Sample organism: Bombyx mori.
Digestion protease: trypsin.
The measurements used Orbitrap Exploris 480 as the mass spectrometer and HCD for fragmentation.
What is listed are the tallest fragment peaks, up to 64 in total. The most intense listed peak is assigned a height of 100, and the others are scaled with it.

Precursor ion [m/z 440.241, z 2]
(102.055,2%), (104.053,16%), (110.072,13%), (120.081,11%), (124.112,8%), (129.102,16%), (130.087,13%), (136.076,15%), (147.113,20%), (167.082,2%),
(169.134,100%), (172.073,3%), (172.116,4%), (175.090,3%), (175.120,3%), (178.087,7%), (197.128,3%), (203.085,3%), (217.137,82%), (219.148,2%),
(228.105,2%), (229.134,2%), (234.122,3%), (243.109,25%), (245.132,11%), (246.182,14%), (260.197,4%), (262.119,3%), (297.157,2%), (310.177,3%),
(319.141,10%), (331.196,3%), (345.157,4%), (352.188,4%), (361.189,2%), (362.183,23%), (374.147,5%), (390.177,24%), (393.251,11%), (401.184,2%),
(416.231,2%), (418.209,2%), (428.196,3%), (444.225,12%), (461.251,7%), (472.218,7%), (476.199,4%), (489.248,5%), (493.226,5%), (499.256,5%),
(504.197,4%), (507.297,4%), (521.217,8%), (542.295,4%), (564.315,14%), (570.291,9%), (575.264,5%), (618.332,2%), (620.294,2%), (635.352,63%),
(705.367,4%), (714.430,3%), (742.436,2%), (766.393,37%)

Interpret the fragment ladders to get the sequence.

Precursor m/z 440.241, charge 2+, neutral mass 878.467 Da.

y series read C-terminus first; origin at water plus a proton (19.018):
y1 147.113: +128.095 = K
y2 246.182: +99.069 = V
y3 393.251: +147.069 = F
y4 507.297: +114.046 = N
y5 564.315: +57.018 = G
y6 635.352: +71.037 = A
y7 766.393: +131.041 = M
Last y ion to whole peptide (MH+): 113.08 = L/I

The matched peptide reads IMAGNFVK and has a calculated mass of 878.468 Da. Telling L from I takes more than these masses.

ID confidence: confident, 99%
Explained peaks:
| m/z | ion |
|---|---|
| 104.05 | immonium M |
| 120.08 | immonium F |
| 129.10 | y1-H2O |
| 130.09 | y1-NH3 |
| 147.11 | y1 |
| 172.07 | int GN |
| 175.09 | int MA-CO |
| 203.09 | int MA |
| 217.14 | a2 |
| 234.12 | int NF-CO |
| 243.11 | int AGN |
| 245.13 | b2 |
| 246.18 | y2 |
| 262.12 | int NF |
| 319.14 | int GNF |
| 361.19 | int NFV |
| 374.15 | int MAGN |
| 390.18 | int AGNF |
| 393.25 | y3 |
| 418.21 | int GNFV |
| 507.30 | y4 |
| 564.32 | y5 |
| 618.33 | y6-NH3 |
| 635.35 | y6 |
| 766.39 | y7 |